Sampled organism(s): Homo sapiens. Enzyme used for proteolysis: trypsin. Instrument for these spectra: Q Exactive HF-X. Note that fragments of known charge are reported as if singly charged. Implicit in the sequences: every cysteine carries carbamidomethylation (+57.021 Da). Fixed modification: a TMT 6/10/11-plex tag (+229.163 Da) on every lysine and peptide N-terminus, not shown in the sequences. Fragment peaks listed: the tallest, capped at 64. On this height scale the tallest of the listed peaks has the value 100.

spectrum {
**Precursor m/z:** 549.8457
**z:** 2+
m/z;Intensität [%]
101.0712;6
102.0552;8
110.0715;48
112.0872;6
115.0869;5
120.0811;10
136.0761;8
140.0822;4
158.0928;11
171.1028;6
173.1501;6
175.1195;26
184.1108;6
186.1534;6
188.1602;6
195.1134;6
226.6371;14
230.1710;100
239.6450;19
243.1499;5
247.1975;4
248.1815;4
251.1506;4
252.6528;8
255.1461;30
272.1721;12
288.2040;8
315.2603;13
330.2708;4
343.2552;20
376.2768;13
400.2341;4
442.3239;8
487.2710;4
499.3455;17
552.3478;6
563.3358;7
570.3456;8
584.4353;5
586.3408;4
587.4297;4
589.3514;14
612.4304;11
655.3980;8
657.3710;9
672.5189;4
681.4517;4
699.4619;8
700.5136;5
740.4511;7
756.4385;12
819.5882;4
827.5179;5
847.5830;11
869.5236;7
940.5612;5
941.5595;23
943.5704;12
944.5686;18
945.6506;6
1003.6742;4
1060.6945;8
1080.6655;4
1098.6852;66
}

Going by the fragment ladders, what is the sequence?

Precursor (2+) at m/z 549.8457: neutral mass 1097.677 Da.

In the y series, reading runs from the C-terminus and begins at water plus a proton (19.018):
y1 175.1195: +156.1017 = R
y2 272.1721: +97.0526 = P
y3 400.2341: +128.0620 = Q
y? 657.3710: +257.1369 = a gap consistent with R + T
y? 756.4385: +99.0675 = V
Interval from the last y ion to the full peptide (MH+): 342.25 = L/I with the terminal +229.16

b series from the N-terminal end, starting value H+ (1.007):
b1 343.2552: +342.2479 = L/I with the terminal +229.16
b2 442.3239: +99.0687 = V
b3 499.3455: +57.0216 = G
b4 612.4304: +113.0849 = L/I
b5 699.4619: +87.0315 = S
b6 827.5179: +128.0560 = Q
From the final b ion to the whole peptide (MH+ minus water): 253.16 = a gap consistent with P + R

This spectrum was matched to LVGISQPR, which has a computed mass of 1097.676 Da. The ladders do not distinguish L from I.

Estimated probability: 99%
Annotation:
  101.0712 imm. Q
  112.0872 imm. R-NH3
  158.0928 y1-NH3
  175.1195 y1
  230.1710 tag ion
  255.1461 y2-NH3
  272.1721 y2
  315.2603 a1
  343.2552 b1
  400.2341 y3
  442.3239 b2
  499.3455 b3
  584.4353 a4
  612.4304 b4
  657.3710 y6
  681.4517 b5-H2O
  699.4619 b5
  756.4385 y7
  827.5179 b6
  1098.6852 parent